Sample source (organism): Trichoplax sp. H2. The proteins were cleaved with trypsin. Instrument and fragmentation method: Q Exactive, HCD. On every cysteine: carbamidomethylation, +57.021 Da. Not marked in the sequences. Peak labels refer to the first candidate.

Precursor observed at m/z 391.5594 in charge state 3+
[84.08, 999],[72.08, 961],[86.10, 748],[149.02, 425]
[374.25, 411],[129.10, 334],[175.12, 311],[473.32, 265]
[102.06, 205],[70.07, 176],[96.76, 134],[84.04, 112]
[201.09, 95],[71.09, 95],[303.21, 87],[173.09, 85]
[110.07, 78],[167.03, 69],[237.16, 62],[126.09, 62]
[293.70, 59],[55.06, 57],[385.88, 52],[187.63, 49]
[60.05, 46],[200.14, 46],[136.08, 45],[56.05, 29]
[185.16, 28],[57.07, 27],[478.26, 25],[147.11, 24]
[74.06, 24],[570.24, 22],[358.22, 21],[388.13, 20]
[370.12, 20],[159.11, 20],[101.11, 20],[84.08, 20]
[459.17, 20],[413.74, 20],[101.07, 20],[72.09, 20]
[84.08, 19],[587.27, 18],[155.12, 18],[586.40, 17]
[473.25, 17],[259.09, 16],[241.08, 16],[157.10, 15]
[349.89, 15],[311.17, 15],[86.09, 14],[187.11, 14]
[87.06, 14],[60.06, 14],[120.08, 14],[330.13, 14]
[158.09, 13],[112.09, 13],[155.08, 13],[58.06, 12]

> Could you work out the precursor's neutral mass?
1171.656 Da; that is (m/z − 1.00728) times 3.

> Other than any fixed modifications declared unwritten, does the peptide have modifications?
No, none.

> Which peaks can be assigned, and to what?
ion	m/z
y1	175.12
y2	303.21
y3	374.25
y3^2+	187.63
y4	473.32
y4^2+	237.16
y5	586.40
y5^2+	293.70
y6^2+	358.22
b5	587.27
y1-17	158.09
b2-17	241.08
b5-17	570.24
a1	102.06
prec-17^3+	385.88
internal AK	200.14
immonium S	60.05
immonium V	72.08
immonium E-18	84.04
immonium K-17	84.08
immonium L/I	86.10
immonium Q	101.07
immonium K	101.11
immonium R-17	112.09

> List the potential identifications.
EQLSEIVAKR
Probability correct: 99%

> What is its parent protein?
Nephrocystin-3 (TRIADDRAFT_54078, B3RR18, Trichoplax adhaerens), residues 1454 to 1463.

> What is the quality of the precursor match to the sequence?
The deviation from the calculated m/z of 391.5593 is +0.2 ppm.

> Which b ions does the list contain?
b5.